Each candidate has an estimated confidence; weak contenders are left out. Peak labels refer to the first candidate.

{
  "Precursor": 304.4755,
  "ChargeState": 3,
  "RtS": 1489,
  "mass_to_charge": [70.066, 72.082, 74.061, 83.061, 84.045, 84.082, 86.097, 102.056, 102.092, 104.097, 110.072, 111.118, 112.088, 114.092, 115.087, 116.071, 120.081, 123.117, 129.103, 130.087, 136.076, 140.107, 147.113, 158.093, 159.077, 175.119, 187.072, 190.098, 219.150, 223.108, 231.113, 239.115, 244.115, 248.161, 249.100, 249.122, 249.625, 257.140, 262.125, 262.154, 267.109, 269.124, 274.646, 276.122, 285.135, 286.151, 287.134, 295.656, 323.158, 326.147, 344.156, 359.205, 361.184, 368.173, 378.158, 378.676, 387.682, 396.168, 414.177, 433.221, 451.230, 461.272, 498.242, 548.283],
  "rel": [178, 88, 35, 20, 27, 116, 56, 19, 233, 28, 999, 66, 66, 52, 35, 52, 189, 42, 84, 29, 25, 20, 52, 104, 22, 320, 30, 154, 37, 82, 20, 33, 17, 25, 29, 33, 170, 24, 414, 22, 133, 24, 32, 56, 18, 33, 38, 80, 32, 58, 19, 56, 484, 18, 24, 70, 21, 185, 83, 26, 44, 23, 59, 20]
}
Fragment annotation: y1 +R (175.119), y3 +GE (361.184), y4 +H (498.242), y4++ (249.625), y5++ +F (323.158), y6++ +E (387.682), b2 +HE (267.109), b3 +F (414.177), b4++ +H (276.122), y1-NH3 (158.093), y2-H2O (286.151), y2-NH3 (287.134), y3-NH3 (344.156), y6-H2O++ (378.676), b2-H2O (249.100), b3-H2O (396.168), a2 (239.115), int(GE-CO) (159.077), int(GE) (187.072), int(FH-CO) (257.140), int(FH) (285.135), E-H2O immonium (84.045), E immonium (102.056), H immonium (110.072), R-NH3 immonium (112.088), F immonium (120.081)
Peptide: HEFHGER 0.99
Modified residues: none | Elemental formula: C39H54N14O12 | Error: +0.1 ppm | Intensity explained: 57% | Source protein: Septin-10 (SEPTIN10, Q9P0V9) | Organism: Homo sapiens

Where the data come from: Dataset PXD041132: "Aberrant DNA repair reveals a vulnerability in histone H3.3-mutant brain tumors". The origin of the sample is Homo sapiens. The digesting enzyme was trypsin. MS/MS on Q Exactive HF, fragmentation by HCD.